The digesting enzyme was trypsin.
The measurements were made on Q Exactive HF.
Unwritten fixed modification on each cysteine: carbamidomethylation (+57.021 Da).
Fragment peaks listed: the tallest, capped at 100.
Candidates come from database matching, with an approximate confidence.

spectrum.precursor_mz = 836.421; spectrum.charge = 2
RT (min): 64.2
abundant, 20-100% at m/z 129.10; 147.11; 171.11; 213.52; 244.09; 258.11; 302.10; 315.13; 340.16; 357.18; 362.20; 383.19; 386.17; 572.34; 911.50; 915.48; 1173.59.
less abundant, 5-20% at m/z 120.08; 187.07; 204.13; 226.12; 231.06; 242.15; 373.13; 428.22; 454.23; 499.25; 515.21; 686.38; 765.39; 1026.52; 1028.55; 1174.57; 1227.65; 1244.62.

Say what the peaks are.
147.11: y1 +K
572.34: y5
686.38: y6 +N
911.50: y8 +PQ
1026.52: y9 +D
1173.59: y10 +F
1244.62: y11 +A
171.11: b2 +LG
242.15: b3 +A
357.18: b4 +D
428.22: b5 +A
499.25: b6 +A
129.10: y1-H2O
244.09: int. GAD
258.11: int. ADA
315.13: int. GADA
340.16: int. PQN
120.08: imm(F)

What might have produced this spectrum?
- LGADAAFDPQNPTQVK (confident, 99%)

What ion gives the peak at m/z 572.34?
Peak m/z 572.34 -> y5: the last 5 residues (PTQVK), charge 1+.

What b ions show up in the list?
b2, b3, b4, b5 and b6.

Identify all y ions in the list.
y1, y5, y6, y8, y9, y10 and y11.